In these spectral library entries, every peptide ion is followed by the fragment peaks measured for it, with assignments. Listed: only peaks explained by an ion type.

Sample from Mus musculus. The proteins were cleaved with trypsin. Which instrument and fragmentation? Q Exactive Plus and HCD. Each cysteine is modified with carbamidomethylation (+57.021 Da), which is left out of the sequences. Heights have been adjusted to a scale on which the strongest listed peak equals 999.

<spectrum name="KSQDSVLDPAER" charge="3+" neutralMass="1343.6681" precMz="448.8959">
<mz_values>472.252 175.119 856.403 102.055 645.319 236.628 375.196 199.108 101.071 587.278 617.321 216.134 158.092 546.250 627.308</mz_values>
<intensity_values>999 702 542 240 228 227 196 165 160 147 134 113 112 103 100</intensity_values>
<ion>"y4" "y1" "b8-NH3" "imm E" "b6" "y4(2+)" "y3" "b2-NH3" "imm Q" "y5" "a6" "b2" "y1-NH3" "b5" "b6-H2O"</ion>
</spectrum>
Match confidence: 99%

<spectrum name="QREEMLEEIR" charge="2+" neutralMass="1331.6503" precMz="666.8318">
<mz_values>288.203 658.323 657.827 175.119 1045.462 1048.498 916.422 790.415 417.246 1017.463 1027.453 268.140 659.374 271.176 101.071 546.288 1158.542 158.092 102.055 285.168 787.375 919.454 899.398 543.254 674.294 1030.475 104.053 112.087</mz_values>
<intensity_values>999 541 519 489 462 197 167 140 133 129 109 104 98 95 94 87 83 82 81 75 72 65 65 64 62 59 56 46</intensity_values>
<ion>"y2" "parent-NH3(2+)" "parent-H2O(2+)" "y1" "b8" "y8" "b7" "y6" "y3" "a8" "b8-H2O" "b2-NH3" "y5" "y2-NH3" "a1" "y4" "b9" "y1-NH3" "imm E" "b2" "b6" "y7" "b7-NH3" "b4" "b5" "y8-H2O" "imm M" "imm R-NH3"</ion>
</spectrum>
Match confidence: 99%

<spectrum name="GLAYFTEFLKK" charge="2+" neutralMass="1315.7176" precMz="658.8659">
<mz_values>171.113 143.118 136.076 120.081 242.150 129.102 912.523 765.453 1075.584 207.113 102.055 147.113 378.166 130.086 275.207 535.359 1146.614 664.398 388.291 235.108 185.129</mz_values>
<intensity_values>999 899 802 637 527 500 477 386 270 254 238 214 172 167 163 81 79 74 62 56 46</intensity_values>
<ion>"b2" "a2" "imm Y" "imm F" "b3" "y1-H2O" "y7" "y6" "y8" "internal AY-CO" "imm E" "y1" "internal FTE" "y1-NH3" "y2" "y4" "y9" "y5" "y3" "internal AY" "internal LA"</ion>
</spectrum>
Match confidence: 99%

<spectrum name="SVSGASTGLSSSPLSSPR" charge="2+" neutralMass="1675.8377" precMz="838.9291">
<mz_values>917.466 1087.573 1275.653 830.432 1188.621 656.371 159.113 743.405 1030.552 187.107 384.187 313.150 359.201 216.098 272.172 1491.735 1490.742 446.236 303.130 1346.681 402.198 175.119 1403.712 145.061 374.204</mz_values>
<intensity_values>999 795 576 463 451 393 328 262 261 246 204 186 168 166 153 148 147 136 124 107 92 90 85 76 75</intensity_values>
<ion>"y9" "y11" "y13" "y8" "y12" "y6" "a2" "y7" "y10" "b2" "b5-H2O" "b4-H2O" "y3" "internal SGA" "y2" "y16 13C" "y16" "y4" "internal SGAS" "y14" "b5" "y1" "y15" "internal SG" "a5"</ion>
</spectrum>
Match confidence: 99%

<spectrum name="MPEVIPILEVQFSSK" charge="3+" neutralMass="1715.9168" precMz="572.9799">
<mz_values>570.294 120.081 824.415 468.244 695.375 937.507 457.210 243.133 780.427 129.102 326.170 321.177 358.143 147.112 579.281 130.086 227.103 201.123 667.345 215.139 228.133 542.295 596.302 183.149 211.144 234.145 229.117 225.124 429.216</mz_values>
<intensity_values>999 820 742 610 524 499 447 362 358 340 333 307 293 291 170 166 149 147 146 144 144 141 134 131 122 120 89 76 76</intensity_values>
<ion>"b5" "imm F" "y7" "y4" "y6" "y8" "b4" "internal LE" "b7" "y1-H2O" "internal PEV" "y3" "b3" "y1" "y5-NH3" "y1-NH3" "internal PE" "internal EV-CO" "b6" "internal LE-CO" "internal VQ" "a5" "y5" "internal IP-CO" "internal IP" "y2" "internal EV" "internal LE-H2O" "a4"</ion>
</spectrum>
Match confidence: 99%